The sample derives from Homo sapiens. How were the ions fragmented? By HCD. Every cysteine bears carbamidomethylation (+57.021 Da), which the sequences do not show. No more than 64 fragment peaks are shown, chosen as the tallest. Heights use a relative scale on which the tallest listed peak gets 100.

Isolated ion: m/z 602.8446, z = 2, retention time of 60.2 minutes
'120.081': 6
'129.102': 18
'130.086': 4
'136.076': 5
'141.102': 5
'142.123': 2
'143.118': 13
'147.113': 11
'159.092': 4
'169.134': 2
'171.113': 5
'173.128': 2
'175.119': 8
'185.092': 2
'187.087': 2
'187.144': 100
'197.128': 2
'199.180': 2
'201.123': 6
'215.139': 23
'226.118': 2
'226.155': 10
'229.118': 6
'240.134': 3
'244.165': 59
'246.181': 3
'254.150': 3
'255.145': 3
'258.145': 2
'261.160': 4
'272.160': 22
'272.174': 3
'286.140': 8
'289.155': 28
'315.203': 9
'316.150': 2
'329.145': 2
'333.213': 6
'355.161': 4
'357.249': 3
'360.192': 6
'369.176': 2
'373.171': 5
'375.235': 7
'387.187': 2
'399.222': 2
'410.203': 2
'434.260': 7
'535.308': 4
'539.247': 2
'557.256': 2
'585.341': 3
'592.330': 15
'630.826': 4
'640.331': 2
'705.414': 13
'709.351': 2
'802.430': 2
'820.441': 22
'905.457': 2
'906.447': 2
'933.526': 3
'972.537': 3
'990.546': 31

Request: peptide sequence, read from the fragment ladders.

The precursor, m/z 602.8446 with charge state 2+, has neutral mass 1203.675 Da.

y ions in order from the C-terminus, measured from water plus a proton (19.018):
y1 147.113: +128.095 = K
y2 246.181: +99.068 = V
y3 333.213: +87.032 = S
y4 434.260: +101.047 = T
y5 535.308: +101.048 = T
y6 592.330: +57.022 = G
y7 705.414: +113.084 = L/I
y8 820.441: +115.027 = D
y9 933.526: +113.085 = L/I
y10 990.546: +57.020 = G
From: last y ion; to: whole peptide (MH+); difference: 214.14 = a gap (could be L/I + T, in either order)

b ladder, read from the N-terminal end, beginning with a proton (1.007):
b2 215.139: +214.132 = a gap (could be L/I + T, in either order)
b3 272.160: +57.021 = G

Sequence with mass gaps: [gap 214.132]GLDLGTTSVK. L stands for leucine or isoleucine, which have the same mass.

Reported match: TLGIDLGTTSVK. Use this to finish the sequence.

TL weighs 214.132, for the gap of 214.132.
Its calculated mass is 1203.671 Da, and the precursor gives 1203.675.

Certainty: very strong
Fragment matches:
m/z 129.102: y1-H2O
m/z 130.086: y1-NH3
m/z 143.118: LG-CO internal
m/z 147.113: y1
m/z 171.113: LG internal
m/z 187.144: a2
m/z 197.128: b2-H2O
m/z 201.123: ID-CO internal
m/z 215.139: b2
m/z 229.118: ID internal
m/z 244.165: a3
m/z 246.181: y2
m/z 254.150: b3-H2O
m/z 272.160: b3
m/z 286.140: GID internal
m/z 315.203: y3-H2O
m/z 333.213: y3
m/z 387.187: DLGT internal
m/z 399.222: LGID internal
m/z 434.260: y4
m/z 535.308: y5
m/z 592.330: y6
m/z 705.414: y7
m/z 802.430: y8-H2O
m/z 820.441: y8
m/z 933.526: y9
m/z 972.537: y10-H2O
m/z 990.546: y10